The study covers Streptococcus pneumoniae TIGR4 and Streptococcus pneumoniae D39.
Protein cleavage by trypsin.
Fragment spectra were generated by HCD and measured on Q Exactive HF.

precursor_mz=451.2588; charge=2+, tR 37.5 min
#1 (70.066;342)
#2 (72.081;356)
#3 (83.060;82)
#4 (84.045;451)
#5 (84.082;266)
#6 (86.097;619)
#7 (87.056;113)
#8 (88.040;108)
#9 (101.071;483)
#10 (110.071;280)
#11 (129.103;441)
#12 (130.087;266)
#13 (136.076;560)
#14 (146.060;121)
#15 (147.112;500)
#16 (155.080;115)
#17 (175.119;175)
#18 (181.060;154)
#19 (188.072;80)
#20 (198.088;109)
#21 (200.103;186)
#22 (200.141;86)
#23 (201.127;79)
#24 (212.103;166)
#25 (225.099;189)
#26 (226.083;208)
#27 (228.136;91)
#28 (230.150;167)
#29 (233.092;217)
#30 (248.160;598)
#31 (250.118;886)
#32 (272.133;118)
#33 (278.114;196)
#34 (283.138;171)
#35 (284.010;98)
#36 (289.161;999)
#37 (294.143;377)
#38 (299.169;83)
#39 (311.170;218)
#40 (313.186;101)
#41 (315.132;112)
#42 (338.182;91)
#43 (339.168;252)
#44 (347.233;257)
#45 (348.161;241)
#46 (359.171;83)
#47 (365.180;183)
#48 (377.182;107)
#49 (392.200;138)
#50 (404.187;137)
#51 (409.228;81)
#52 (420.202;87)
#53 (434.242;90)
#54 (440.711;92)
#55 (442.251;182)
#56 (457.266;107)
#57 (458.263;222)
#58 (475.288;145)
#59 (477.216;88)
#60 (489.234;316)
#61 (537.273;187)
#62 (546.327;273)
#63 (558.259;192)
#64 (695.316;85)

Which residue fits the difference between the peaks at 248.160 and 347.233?
A gap of 99.073 fits valine (V), residue mass 99.068.

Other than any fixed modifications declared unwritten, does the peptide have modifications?
None.

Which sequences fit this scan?
* QNLAQVTK (0.99)

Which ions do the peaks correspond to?
147.11 → y1
248.16 → y2
347.23 → y3
475.29 → y4
546.33 → y5
129.10 → y1-H2O
130.09 → y1-NH3
230.15 → y2-H2O
458.26 → y4-NH3
225.10 → b2-H2O
226.08 → b2-NH3
338.18 → b3-H2O
339.17 → b3-NH3
537.27 → b5-H2O
101.07 → a1
442.25 → p-H2O++
299.17 → NLA internal
313.19 → LAQ internal
72.08 → imm(V)
84.05 → imm(Q-NH3)
84.08 → imm(K-NH3)
86.10 → imm(L/I)
87.06 → imm(N)